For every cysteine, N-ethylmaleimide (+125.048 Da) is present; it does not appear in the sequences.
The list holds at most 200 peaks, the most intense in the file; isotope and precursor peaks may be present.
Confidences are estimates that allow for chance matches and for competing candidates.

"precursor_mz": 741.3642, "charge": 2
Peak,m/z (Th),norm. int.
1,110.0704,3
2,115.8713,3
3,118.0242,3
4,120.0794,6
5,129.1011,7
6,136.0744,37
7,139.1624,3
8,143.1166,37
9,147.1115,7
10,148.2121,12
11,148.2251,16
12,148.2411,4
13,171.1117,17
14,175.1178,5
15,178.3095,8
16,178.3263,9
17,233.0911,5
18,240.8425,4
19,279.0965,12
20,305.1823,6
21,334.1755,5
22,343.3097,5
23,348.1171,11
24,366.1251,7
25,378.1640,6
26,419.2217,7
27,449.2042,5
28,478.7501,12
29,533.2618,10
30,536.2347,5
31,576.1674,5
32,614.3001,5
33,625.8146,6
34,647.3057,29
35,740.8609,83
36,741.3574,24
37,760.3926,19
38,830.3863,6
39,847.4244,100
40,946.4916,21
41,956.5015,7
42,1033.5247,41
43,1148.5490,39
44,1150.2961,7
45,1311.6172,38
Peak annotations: [(147.1115, "y1 +K"), (305.1823, "y3 +SA"), (419.2217, "y4 +N"), (533.2618, "y5 +N"), (647.3057, "y6 +N"), (760.3926, "y7 +L"), (847.4244, "y8 +S"), (946.4916, "y9 +V"), (1033.5247, "y10 +S"), (1148.5490, "y11 +D"), (1311.6172, "y12 +Y"), (171.1117, "b2 +AV"), (334.1755, "b3 +Y"), (449.2042, "b4 +D"), (536.2347, "b5 +S"), (129.1011, "y1-H2O"), (830.3863, "y8-NH3"), (143.1166, "a2"), (279.0965, "int(YD)"), (378.1640, "int(VYD)"), (136.0744, "imm(Y)")]
Rank 1: AVYDSVSLNNNSAK - high, 99%
Modified residues: none
Calculated monoisotopic mass: 1480.7158 Da
Mass error: -1.3 ppm
Cleavages seen: 11 of 13
Precursor neutral mass: 1480.714 Da

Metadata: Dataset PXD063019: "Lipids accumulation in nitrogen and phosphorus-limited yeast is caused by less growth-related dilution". The study's record names Yarrowia lipolytica and Rhodotorula toruloides. The protein sample was treated with trypsin for digestion. Fragmentation | HCD.